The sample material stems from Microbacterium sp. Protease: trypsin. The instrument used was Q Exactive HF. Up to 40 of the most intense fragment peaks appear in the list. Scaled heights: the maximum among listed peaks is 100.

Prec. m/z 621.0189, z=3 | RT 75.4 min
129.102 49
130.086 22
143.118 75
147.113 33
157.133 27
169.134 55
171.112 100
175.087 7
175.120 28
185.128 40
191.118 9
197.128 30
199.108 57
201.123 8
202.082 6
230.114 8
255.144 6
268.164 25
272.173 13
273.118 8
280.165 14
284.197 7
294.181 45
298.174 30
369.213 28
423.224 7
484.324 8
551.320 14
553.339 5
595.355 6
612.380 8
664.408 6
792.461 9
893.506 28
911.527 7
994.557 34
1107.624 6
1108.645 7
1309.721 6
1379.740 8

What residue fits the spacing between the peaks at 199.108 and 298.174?
Gap of 99.066 observed, consistent with residue mass 99.068 for valine (V).

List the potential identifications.
- TPVALASNLTTQLKEFK	almost certain

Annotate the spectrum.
{"y1-18": 129.102, "y1-17": 130.086, "y1": 147.113, "int AL-28": 157.133, "int PV-28": 169.134, "a2": 171.112, "int AL": 185.128, "int PV": 197.128, "b2": 199.108, "int SN": 202.082, "int TQ": 230.114, "int PVA": 268.164, "int ASN": 273.118, "b3-18": 280.165, "int VAL": 284.197, "y2": 294.181, "b3": 298.174, "b4": 369.213, "y3": 423.224, "y4": 551.320, "b6": 553.339, "y5": 664.408, "y6": 792.461, "y7": 893.506, "y8": 994.557, "y12": 1379.740}

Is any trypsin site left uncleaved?
Total missed: 1 (after K14).

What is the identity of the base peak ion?
m/z 171.112 represents a2, namely the first 2 residues (TP), charge 1+, minus CO.

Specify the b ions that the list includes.
b2, b3, b4 and b6.